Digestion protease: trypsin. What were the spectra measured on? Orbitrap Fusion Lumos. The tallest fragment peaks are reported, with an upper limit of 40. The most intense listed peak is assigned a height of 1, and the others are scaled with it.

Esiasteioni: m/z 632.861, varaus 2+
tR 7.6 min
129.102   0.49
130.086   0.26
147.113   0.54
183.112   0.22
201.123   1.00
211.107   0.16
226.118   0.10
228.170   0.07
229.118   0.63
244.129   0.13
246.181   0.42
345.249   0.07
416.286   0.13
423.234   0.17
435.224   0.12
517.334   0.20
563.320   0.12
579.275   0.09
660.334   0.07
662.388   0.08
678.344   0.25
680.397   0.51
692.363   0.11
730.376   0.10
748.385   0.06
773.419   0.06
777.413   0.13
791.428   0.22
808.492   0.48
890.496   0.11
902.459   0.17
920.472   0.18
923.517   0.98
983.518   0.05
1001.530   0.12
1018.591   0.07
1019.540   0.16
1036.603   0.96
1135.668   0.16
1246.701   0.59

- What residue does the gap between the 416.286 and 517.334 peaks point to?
  They sit 101.048 apart, and that matches threonine (T) (residue mass 101.048).

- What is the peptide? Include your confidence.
  1) EVIDKYTAVVK: 0.99

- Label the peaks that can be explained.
  201.123 [a2], 923.517 [y8], 1036.603 [y9], 229.118 [b2], 147.113 [y1], 680.397 [y6], 129.102 [y1-H2O], 808.492 [y7], 246.181 [y2], 130.086 [y1-NH3], 517.334 [y5], 920.472 [b8], 902.459 [b8-H2O], 1019.540 [b9], 1135.668 [y10], 211.107 [b2-H2O], 244.129 [internal DK], 416.286 [y4], 1001.530 [b9-H2O], 435.224 [internal YTAV], 730.376 [b6-H2O], 662.388 [y6-H2O], 345.249 [y3], 228.170 [y2-H2O], 1018.591 [y9-H2O], 748.385 [b6]

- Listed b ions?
  b2, b6, b8 and b9.

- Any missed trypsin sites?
  missed=1; after K5.

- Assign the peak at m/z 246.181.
  m/z 246.181 is due to y2, that is, the last 2 residues (VK), charge 1+.